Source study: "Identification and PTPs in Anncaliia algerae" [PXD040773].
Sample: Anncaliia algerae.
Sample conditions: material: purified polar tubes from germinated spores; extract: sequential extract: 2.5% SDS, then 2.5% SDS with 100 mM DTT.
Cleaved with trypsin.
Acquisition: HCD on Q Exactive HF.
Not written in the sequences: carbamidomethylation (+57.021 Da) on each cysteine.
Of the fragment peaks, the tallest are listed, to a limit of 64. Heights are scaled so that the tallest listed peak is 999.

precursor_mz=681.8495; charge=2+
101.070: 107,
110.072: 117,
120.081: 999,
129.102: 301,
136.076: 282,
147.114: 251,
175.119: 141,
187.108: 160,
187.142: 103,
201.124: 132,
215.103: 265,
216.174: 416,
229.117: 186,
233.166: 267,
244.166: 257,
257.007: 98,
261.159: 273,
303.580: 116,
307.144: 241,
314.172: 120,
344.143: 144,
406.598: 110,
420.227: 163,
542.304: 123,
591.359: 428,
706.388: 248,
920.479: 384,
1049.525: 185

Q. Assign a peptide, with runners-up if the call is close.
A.
  VDVEDVDIGVFR, probability 99%

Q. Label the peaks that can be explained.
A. imm. F (120.081); y1 (175.119); a2 (187.108); internal VE-CO (201.124); b2 (215.103); internal VE (229.117); b3 (314.172); internal DVE (344.143); y5 (591.359); y6 (706.388); y8 (920.479); y9 (1049.525)

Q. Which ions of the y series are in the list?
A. y1, y5, y6, y8 and y9.

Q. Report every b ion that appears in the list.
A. b2 and b3.

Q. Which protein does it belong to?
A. Proteasome alpha-type subunits domain-containing protein (H312_00335, A0A059F5C7), residues 211 to 222.

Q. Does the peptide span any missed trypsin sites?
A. Missed cleavages: none.